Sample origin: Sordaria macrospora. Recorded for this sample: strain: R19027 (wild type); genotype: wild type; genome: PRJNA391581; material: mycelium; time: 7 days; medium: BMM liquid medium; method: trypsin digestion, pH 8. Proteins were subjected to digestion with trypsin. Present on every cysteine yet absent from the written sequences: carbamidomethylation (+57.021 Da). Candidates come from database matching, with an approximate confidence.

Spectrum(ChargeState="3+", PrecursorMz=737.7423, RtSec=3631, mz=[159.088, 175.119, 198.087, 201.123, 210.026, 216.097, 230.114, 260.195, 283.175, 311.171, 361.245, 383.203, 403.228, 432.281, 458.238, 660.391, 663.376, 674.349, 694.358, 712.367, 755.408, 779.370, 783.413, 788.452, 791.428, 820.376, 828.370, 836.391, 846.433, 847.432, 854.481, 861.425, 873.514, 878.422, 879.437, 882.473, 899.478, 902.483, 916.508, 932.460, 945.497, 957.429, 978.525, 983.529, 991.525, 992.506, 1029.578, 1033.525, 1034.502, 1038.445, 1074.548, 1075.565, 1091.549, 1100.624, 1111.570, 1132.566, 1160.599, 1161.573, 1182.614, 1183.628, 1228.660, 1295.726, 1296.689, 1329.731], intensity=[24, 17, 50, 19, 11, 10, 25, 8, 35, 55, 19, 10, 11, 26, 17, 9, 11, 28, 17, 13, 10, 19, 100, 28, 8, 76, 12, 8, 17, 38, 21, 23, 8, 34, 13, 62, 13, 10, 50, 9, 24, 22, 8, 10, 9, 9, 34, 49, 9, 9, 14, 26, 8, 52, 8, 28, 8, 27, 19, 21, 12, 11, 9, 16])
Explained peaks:
ion	m/z
int. AAS	230.114
y2	260.195
int. APAA	311.171
y3	361.245
b9-H2O++	383.203
y4	432.281
y6	660.391
b8-H2O	694.358
b8	712.367
a9	755.408
b9	783.413
y7	788.452
a10	854.481
b10	882.473
y8-NH3	899.478
y8	916.508
b11	983.529
y9	1029.578
y10	1100.624
b12	1111.570
b13	1182.614
b14	1295.726
y12	1329.731
Likeliest peptide: ARAPAASSAVTQALQQEVATLK
Chance of being right: 0.99
Formula: C94H163N29O32 | Calculated mass: 2210.2019 Da | Intensity explained: 44% | Bonds covered: 12 of 21 | Protein match: EB1 C-terminal domain-containing protein (SMACR_06655, A0A8S8ZU95) | Protein positions: 111-132 | Organism: Sordaria macrospora | Termini: one end was not made by the enzyme